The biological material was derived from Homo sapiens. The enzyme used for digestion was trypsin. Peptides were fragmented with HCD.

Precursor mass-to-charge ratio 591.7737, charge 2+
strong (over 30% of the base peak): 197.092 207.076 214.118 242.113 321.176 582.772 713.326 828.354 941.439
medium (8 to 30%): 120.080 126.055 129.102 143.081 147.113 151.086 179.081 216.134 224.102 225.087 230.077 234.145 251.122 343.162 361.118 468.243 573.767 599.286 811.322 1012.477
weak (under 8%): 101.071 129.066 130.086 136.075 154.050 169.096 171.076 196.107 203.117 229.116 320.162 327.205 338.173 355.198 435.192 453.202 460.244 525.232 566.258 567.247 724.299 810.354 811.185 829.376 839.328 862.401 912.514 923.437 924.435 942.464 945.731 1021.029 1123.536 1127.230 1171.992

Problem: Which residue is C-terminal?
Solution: Lysine [K].

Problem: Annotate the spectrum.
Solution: 828.354 y7, 941.439 y8, 321.176 y3, 214.118 a2, 582.772 precursor-H2O++, 242.113 b2, 713.326 y6, 468.243 y4, 225.087 b2-NH3, 143.081 a1, 1012.477 y9, 224.102 b2-H2O, 120.080 imm. F, 599.286 y5, 234.145 y2, 811.322 y7-NH3, 129.102 y1-H2O, 230.077 int DN, 147.113 y1, 216.134 y2-H2O, 361.118 int DNM, 343.162 int LDN, 171.076 b1, 101.071 imm. Q, 355.198 b3, 338.173 b3-NH3, 130.086 y1-NH3, 453.202 b4-NH3, 229.116 int LD, 923.437 y8-H2O, 327.205 a3, 566.258 b5-H2O

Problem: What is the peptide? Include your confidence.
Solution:
- (+42.01)-QALDNMFSSK	confident, 99%

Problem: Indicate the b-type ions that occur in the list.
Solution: b1, b2 and b3.

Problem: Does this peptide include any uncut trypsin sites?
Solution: No.

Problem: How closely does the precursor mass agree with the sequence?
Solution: The error is -4.9 ppm relative to the theoretical m/z of 591.7766.